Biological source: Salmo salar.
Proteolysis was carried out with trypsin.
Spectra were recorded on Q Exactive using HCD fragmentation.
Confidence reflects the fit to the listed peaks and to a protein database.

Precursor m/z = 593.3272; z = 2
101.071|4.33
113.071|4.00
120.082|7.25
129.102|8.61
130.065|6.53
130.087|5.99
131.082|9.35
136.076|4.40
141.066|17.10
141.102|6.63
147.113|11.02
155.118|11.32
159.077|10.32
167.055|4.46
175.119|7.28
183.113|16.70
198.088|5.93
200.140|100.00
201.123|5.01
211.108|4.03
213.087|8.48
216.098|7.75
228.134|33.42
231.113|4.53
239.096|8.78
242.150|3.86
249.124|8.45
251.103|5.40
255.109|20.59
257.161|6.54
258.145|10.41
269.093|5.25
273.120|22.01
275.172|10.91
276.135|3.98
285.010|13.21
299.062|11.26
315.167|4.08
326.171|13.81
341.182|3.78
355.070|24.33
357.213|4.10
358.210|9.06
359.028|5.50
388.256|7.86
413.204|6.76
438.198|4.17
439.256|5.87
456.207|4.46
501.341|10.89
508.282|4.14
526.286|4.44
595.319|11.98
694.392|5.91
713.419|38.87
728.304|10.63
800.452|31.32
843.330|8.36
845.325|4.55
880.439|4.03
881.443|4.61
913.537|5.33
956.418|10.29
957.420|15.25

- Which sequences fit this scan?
  GTNLSPDLLQK (99%)

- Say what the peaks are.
  101.071	imm Q
129.102	y1-H2O
130.087	y1-NH3
131.082	a2
141.066	b2-H2O
147.113	y1
159.077	b2
255.109	b3-H2O
257.161	y2-H2O
258.145	y2-NH3
273.120	b3
275.172	y2
315.167	internal NLS
326.171	internal PDL
357.213	y6(2+)
388.256	y3
413.204	internal LSPD
439.256	internal PDLL
456.207	b5-NH3
501.341	y4
713.419	y6
800.452	y7
913.537	y8

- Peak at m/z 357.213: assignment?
  That peak, m/z 357.213, is y6(2+): the last 6 residues (PDLLQK), charge 2+.

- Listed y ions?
  y1, y2, y3, y4, y6, y7 and y8.

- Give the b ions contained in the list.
  b2 and b3.